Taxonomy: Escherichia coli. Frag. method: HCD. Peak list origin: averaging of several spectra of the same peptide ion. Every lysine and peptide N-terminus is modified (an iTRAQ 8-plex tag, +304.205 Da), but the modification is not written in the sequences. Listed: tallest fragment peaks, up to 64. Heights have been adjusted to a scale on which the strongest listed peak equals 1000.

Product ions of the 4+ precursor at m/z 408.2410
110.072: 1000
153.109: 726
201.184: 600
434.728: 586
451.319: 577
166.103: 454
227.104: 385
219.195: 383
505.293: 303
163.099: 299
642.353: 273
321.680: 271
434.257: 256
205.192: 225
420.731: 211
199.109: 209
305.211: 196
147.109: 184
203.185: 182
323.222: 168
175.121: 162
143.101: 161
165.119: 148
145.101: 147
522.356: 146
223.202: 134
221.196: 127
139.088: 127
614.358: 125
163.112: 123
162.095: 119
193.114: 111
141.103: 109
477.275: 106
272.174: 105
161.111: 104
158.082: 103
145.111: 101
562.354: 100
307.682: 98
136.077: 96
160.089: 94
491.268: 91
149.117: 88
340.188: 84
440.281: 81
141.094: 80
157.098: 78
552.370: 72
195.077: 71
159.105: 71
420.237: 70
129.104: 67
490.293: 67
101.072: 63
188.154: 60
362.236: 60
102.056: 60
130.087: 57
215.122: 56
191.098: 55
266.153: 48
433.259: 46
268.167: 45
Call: EAHPEIPTK
How sure: 0.99
Also possible: none in contention
PTMs: only the fixed ones
Molecular formula: C59[13C]14H120N18[15N]2O21
Intensity explained: 34%
Source protein: Lipoyl synthase (lipA, P60716)
Position in protein: 223-231
Species: Escherichia coli
Stretches of unproven order: P4-E5
Ions assigned:
102.056	imm. E
110.072	imm. H
305.211	cleaved tag
321.680	b3(2+)
340.188	internal-PEI
434.257	b1
434.728	b5(2+)
451.319	y1
491.268	b6(2+)
505.293	b2
552.370	y2
614.358	a3
642.353	b3